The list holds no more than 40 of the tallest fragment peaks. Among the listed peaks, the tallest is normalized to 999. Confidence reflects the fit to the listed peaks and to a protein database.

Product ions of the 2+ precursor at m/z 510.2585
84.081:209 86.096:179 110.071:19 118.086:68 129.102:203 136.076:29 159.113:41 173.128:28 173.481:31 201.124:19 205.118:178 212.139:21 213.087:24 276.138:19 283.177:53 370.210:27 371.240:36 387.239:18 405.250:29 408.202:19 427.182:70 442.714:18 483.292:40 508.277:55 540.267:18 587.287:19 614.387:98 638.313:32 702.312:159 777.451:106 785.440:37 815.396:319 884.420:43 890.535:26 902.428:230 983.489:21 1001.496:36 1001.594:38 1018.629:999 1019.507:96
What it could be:
- KM[+15.9949]PDVDISV | 0.99
Modified residues: oxidation on M2 | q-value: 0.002 | Protein: Neuroblast differentiation-associated protein AHNAK (AHNAK, Q09666) | Residues: 5144-5152 | Protein's organism: Homo sapiens
Assigned peaks: 815.396 = b7+; 902.428 = b8+; 84.081 = immonium K-NH3; 86.096 = immonium L/I; 205.118 = y2+; 702.312 = b6+; 1019.507 = prec+; 427.182 = int(PDVD); 118.086 = y1+; 884.420 = b8-H2O+; 638.313 = b6-CH4SO+; 212.139 = b2-CH4SO+; 276.138 = b2+; 408.202 = b7++; 587.287 = b5+; 442.714 = b8-H2O++; 540.267 = int(PDVDI)
Probable co-eluting peptide: KLYPGKSLL (2+, m/z 509.82): 405.250 = b3+; 614.387 = y6+; 777.451 = y7+; 890.535 = y8+

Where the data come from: The sample material stems from Homo sapiens. Recorded for this sample: run type: fraction series; strain: SK-N-MC expressing HLA-A*02:01; material: cells; health: Ewing sarcoma; treatment: untreated; extract: HLA class I peptides (bb7.2 immunoprecipitation); fraction: 1. These are peptides measured without any protease digest. For these measurements the instrument was Orbitrap Fusion.